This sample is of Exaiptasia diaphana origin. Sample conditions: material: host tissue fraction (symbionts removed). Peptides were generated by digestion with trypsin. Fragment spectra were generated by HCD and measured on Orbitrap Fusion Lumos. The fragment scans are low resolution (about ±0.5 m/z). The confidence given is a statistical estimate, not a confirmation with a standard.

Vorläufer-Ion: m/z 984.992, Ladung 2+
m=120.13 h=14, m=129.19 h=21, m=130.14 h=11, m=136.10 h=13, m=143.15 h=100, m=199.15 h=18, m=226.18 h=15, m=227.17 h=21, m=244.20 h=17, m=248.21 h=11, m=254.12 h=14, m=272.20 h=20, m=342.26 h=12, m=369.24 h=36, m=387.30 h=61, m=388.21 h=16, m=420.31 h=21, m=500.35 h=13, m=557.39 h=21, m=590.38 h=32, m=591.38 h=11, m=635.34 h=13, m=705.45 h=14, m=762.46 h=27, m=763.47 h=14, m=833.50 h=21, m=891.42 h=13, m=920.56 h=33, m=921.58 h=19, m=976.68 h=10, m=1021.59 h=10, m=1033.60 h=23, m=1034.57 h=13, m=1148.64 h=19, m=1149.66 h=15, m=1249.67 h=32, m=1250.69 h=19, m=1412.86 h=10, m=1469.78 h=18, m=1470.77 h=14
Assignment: [+57.0215]-LTDLGYTDLSAGDGLTATK
Confidence: 70%
Also possible: -
Neutral mass: 1967.969 Da
Peak labels:
mz,ion
129.19,y1-18
136.10,immonium Y
143.15,a1
244.20,a2
248.21,y2
254.12,b2-18
272.20,b2
369.24,b3-18
387.30,b3
388.21,b3+i
420.31,y4
500.35,b4
557.39,b5
590.38,y6
591.38,y6+i
705.45,y7
762.46,y8
763.47,y8+i
833.50,y9
920.56,y10
921.58,y10+i
1021.59,a9
1033.60,y11
1034.57,y11+i
1148.64,y12
1149.66,y12+i
1249.67,y13
1250.69,y13+i
1412.86,y14
1469.78,y15
1470.77,y15+i